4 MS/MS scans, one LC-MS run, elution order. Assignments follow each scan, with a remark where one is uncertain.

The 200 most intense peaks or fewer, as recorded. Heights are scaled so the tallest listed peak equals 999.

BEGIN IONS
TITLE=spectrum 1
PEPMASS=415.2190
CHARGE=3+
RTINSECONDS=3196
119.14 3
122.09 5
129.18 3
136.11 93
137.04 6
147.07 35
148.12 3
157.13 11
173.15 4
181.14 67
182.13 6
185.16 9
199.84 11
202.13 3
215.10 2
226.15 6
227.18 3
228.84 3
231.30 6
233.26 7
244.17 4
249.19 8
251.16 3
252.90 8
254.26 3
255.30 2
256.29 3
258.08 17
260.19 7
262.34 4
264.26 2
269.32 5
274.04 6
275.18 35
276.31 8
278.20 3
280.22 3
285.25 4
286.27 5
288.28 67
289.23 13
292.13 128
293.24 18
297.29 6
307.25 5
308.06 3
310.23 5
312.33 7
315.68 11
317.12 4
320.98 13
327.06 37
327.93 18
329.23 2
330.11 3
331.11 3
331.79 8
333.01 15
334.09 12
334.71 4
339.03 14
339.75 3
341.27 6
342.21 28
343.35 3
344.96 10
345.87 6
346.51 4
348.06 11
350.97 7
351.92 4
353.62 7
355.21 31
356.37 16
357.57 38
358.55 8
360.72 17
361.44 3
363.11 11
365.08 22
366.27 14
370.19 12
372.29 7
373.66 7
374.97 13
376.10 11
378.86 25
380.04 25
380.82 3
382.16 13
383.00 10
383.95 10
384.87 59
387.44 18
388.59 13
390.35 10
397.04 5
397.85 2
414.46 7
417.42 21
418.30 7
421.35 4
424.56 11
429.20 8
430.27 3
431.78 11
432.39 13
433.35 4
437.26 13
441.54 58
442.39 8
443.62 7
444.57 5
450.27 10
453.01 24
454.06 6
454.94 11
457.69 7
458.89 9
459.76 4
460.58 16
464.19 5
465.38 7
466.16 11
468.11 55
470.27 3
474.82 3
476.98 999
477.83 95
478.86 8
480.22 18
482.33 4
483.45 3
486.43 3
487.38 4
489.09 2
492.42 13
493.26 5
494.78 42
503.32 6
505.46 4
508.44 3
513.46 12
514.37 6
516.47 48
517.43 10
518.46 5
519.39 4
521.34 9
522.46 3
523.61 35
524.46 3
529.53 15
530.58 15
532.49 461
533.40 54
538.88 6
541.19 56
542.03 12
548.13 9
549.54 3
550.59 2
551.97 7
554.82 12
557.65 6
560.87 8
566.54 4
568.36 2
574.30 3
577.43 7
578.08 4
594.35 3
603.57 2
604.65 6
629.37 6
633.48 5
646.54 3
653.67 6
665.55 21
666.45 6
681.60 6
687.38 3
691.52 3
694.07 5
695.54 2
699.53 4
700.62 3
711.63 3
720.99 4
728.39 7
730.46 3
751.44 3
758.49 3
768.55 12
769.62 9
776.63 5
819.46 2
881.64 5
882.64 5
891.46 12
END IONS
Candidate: YQALDHVELR, secure
Organism: Haloferax volcanii
Order taken from the database: D5-H6, L9-R10
Ion assignments: 136.11 (Y immonium) | 275.18 (b2-NH3) | 288.28 (y2) | 292.13 (b2) | 384.87 (y6(2+)) | 417.42 (y3) | 418.30 (y3 13C) | 441.54 (y7(2+)) | 476.98 (y8(2+)) | 516.47 (y4) | 517.43 (y4 13C) | 541.19 (y9(2+))

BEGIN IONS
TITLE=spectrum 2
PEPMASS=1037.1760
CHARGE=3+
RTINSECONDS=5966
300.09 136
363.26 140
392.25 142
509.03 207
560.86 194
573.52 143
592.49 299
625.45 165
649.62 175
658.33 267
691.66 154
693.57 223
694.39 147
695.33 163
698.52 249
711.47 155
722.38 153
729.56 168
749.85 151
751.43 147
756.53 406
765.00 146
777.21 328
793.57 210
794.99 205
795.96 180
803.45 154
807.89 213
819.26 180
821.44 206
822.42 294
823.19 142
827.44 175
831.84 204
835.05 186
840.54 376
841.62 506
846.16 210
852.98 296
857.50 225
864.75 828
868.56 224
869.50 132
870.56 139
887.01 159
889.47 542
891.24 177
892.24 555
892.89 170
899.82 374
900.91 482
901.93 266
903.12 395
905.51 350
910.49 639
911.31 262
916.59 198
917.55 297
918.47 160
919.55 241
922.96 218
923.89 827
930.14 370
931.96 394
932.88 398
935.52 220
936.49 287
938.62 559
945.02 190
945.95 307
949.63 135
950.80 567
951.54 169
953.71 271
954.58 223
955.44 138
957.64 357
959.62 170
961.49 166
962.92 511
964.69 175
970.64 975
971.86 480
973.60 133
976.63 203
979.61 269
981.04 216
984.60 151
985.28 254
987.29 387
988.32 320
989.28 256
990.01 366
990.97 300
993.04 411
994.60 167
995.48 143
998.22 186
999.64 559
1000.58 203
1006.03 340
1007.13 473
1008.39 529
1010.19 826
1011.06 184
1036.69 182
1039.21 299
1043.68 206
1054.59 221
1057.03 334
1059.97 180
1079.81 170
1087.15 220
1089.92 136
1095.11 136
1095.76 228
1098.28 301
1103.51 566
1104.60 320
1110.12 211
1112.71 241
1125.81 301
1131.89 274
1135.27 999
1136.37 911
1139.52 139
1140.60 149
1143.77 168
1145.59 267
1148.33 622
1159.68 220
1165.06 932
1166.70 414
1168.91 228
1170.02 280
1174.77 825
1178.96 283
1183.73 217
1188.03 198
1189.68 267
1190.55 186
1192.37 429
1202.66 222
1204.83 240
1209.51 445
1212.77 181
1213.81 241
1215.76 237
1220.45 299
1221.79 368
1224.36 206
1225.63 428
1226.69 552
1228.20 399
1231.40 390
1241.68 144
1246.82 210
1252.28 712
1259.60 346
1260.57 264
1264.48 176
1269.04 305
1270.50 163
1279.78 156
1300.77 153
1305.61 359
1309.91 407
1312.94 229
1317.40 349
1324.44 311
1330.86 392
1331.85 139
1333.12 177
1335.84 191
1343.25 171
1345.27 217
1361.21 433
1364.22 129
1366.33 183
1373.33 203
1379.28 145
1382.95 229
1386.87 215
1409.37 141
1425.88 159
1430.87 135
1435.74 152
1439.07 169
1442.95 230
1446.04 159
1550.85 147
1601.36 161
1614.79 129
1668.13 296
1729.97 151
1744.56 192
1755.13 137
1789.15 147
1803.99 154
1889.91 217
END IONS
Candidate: SLVQQHQLVYDALGDHMTTDIHAM[Oxidation]ELK, favoured; SLVQQHQLVYDALGDHM[Oxidation]TTDIHAMELK, outside chance
Organism: Haloferax volcanii
Ion assignments (top candidate): 300.09 (b3) | 777.21 (b14(2+)) | 803.45 (b7-H2O) | 807.89 (y14(2+)) | 821.44 (b7) | 857.50 (y7) | 864.75 (y15(2+)) | 899.82 (y16(2+)) | 903.12 (b16(2+)) | 957.64 (y17(2+)) | 970.64 (y25(3+)) | 1008.39 (y26(3+)) | 1039.21 (y18(2+)) | 1183.73 (b21(2+)) | 1209.51 (y21(2+)) | 1252.28 (b22(2+)) | 1305.61 (y11) | 1361.21 (b24(2+)) | 1425.88 (b25(2+)) | 1614.79 (y14)

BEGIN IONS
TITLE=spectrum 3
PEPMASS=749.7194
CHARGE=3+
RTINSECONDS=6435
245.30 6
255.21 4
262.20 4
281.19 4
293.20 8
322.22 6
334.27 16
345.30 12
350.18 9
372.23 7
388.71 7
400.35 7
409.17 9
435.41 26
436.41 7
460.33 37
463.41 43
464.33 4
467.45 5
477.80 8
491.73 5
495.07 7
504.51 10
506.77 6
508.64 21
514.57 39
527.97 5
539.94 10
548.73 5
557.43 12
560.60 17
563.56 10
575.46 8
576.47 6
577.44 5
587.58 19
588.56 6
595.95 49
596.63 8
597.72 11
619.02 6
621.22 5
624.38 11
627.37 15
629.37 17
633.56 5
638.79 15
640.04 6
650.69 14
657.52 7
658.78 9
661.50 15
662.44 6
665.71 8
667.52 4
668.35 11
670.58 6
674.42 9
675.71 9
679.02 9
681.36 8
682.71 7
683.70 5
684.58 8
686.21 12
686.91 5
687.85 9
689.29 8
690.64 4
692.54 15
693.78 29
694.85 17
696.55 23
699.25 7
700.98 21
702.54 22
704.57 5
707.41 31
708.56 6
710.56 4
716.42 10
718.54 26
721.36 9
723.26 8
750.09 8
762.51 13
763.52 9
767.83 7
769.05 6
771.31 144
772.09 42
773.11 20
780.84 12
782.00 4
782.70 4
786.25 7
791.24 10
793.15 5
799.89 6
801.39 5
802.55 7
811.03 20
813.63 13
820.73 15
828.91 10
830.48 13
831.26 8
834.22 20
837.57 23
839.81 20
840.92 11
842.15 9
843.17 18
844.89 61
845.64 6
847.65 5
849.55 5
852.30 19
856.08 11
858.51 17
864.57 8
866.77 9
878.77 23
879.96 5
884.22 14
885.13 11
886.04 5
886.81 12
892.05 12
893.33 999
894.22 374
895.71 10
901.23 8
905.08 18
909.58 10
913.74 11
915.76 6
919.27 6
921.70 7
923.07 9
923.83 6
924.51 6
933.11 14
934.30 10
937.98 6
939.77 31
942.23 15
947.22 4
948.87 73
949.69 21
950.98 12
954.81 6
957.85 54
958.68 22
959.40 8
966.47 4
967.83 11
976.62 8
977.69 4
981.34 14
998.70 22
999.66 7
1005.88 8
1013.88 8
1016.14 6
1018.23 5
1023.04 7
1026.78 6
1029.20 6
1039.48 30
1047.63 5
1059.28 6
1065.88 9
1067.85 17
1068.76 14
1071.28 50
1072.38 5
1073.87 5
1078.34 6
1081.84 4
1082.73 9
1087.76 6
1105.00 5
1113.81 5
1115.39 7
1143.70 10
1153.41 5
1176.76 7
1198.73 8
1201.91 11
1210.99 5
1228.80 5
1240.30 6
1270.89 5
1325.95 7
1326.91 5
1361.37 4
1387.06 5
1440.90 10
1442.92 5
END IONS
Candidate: LGYEPFPGTLNVRLDDDAVR, probable
Organism: Haloferax volcanii
Order taken from the database: L1-G2, P7-D16, D17-R20
Ion assignments: 460.33 (y4) | 463.41 (b4) | 464.33 (b4 13C) | 514.57 (y14(3+)) | 707.41 (b6) | 708.56 (b6 13C) | 771.31 (y14(2+)) | 844.89 (y15(2+)) | 893.33 (y16(2+)) | 957.85 (y17(2+)) | 1039.48 (y18(2+))

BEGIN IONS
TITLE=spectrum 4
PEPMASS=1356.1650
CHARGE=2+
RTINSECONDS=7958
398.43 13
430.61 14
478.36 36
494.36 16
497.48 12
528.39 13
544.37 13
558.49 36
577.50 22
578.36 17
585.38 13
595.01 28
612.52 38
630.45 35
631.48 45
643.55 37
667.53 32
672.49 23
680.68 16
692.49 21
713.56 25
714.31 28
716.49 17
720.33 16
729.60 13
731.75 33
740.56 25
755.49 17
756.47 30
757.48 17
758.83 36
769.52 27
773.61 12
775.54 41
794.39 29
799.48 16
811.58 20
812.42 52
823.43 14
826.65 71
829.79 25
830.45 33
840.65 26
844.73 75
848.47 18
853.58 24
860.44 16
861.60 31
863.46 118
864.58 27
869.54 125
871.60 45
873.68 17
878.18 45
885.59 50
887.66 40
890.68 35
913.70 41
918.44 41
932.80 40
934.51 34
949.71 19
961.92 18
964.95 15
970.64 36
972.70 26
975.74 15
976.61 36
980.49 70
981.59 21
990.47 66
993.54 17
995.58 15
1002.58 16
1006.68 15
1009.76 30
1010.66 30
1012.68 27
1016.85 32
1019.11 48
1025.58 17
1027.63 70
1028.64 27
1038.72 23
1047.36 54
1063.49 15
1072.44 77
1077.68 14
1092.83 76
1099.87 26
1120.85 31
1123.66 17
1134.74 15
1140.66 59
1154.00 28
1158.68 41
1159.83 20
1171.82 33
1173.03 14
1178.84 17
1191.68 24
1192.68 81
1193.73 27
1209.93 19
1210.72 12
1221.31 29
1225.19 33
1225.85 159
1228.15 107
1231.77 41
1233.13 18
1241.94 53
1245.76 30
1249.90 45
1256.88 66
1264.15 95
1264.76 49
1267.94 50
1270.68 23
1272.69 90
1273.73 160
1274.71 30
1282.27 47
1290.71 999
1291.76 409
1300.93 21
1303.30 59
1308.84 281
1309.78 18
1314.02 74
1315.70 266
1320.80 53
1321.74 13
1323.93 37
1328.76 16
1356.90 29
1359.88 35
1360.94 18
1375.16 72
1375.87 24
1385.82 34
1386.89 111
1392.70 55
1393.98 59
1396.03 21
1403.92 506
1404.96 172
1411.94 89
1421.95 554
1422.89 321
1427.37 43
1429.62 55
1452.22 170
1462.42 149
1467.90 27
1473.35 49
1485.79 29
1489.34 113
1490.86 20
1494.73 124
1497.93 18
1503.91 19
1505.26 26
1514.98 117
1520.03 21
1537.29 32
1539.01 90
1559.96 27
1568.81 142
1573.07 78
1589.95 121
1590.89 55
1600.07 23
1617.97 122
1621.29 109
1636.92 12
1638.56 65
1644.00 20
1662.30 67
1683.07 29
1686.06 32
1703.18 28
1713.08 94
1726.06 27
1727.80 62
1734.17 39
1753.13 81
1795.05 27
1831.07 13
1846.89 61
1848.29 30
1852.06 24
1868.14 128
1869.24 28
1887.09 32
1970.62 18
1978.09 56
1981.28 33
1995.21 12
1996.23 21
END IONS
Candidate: ATKDTLTIDYSVLPVDDFGPLADMN, probable
Organism: Haloferax volcanii
Order taken from the database: A1-L6, T7-I8, S11-V12, G19-N25
Ion assignments: 612.52 (b6-H2O) | 630.45 (b6) | 713.56 (b7-H2O) | 826.65 (b8-H2O) | 844.73 (b8) | 864.58 (y8) | 1191.68 (b11-H2O) | 1192.68 (b11-NH3) | 1193.73 (y11) | 1272.69 (y12-H2O) | 1273.73 (y12-NH3) | 1274.71 (y12-NH3 13C) | 1290.71 (y12) | 1291.76 (y12 13C) | 1308.84 (b12) | 1309.78 (b12 13C) | 1385.82 (y13-H2O) | 1386.89 (y13-NH3) | 1393.98 (a13) | 1403.92 (y13 or b13-H2O) | 1421.95 (b13) | 1422.89 (b13 13C) | 1589.95 (y15) | 1590.89 (y15 13C) | 1600.07 (b15-H2O) | 1617.97 (b15) | 1753.13 (y16) | 1868.14 (y17) | 1869.24 (y17 13C) | 1978.09 (b18-NH3) | 1995.21 (b18)

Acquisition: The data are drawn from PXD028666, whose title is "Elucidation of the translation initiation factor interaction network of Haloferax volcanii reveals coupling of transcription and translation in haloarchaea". Organism: Haloferax volcanii. Experimental condition: material: cytoplasmic extract, nickel affinity eluate; extract: His6-tag co-affinity isolation, tryptic digest. Proteolysis was carried out with trypsin. Acquisition details: instrument LTQ Orbitrap Velos, fragmentation CID. Fragment m/z values are accurate only to about 0.5.